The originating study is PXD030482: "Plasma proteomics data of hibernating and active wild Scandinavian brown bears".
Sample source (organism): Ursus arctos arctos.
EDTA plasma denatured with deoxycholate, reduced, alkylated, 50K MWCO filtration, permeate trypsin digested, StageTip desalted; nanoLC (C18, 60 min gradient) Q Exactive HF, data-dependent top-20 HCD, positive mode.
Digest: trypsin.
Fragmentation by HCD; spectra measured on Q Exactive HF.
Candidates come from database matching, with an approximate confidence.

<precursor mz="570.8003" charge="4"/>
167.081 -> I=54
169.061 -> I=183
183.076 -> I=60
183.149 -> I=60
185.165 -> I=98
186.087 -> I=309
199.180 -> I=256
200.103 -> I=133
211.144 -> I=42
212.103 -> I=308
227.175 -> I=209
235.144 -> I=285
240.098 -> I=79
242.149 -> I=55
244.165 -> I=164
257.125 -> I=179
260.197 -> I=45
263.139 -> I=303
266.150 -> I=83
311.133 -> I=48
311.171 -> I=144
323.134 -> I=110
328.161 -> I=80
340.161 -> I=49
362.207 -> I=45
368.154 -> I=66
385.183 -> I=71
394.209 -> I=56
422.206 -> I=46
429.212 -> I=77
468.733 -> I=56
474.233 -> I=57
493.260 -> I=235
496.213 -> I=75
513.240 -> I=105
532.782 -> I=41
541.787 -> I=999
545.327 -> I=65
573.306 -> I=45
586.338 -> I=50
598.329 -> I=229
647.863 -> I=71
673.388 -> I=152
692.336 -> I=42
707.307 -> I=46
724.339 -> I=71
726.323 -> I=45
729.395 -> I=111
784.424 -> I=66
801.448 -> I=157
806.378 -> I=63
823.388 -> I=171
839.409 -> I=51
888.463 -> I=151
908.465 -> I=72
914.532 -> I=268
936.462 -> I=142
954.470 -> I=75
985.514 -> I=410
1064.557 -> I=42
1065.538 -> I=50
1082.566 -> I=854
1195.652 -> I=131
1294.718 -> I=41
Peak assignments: y2 at 260.197, y7 at 888.463, y8 at 985.514, y8^2+ at 493.260, y9 at 1082.566, y9^2+ at 541.787, y10 at 1195.652, y10^2+ at 598.329, y11 at 1294.718, y11^2+ at 647.863, y12^2+ at 729.395, b2 at 186.087, b3 at 257.125, b4 at 385.183, b5 at 513.240, b7 at 724.339, y9-H2O at 1064.557, y9-NH3 at 1065.538, y9-H2O^2+ at 532.782, b2-NH3 at 169.061, b3-NH3 at 240.098, b4-NH3 at 368.154, b5-NH3 at 496.213, b7-NH3 at 707.307, b8-NH3 at 806.378, int(LP-CO) at 183.149, int(QA) at 200.103, int(LP) at 211.144, int(PN) at 212.103, int(VY-CO) at 235.144, int(VY) at 263.139, int(PNV) at 311.171, int(QAQ) at 328.161, int(QPN) at 340.161, int(VYV) at 362.207, int(PNVY) at 474.233, int(PNVYV) at 573.306, int(PPPRDE) at 692.336, int(PPRDEM) at 726.323
ID: GQAQQPNVYVLPPPRDEMIK
Assignment confidence: near certain
Modified residues: none; Elemental formula: C101H162N28O30S; Calculated mass: 2279.1732 Da; Precursor error: -0.5 ppm; Backbone bonds with an ion: 12 of 19; Observed mass: 2279.172 Da; Stretches of unproven order: G1-Q2, P6-N7, P14-M18, I19-K20
Likely co-fragmented peptide: LLLQQTSLPK, charge 2, m/z 570.85; its peaks: b2 at 227.175, y2 at 244.165, y5 at 545.327, y6 at 673.388, y7 at 801.448, y8 at 914.532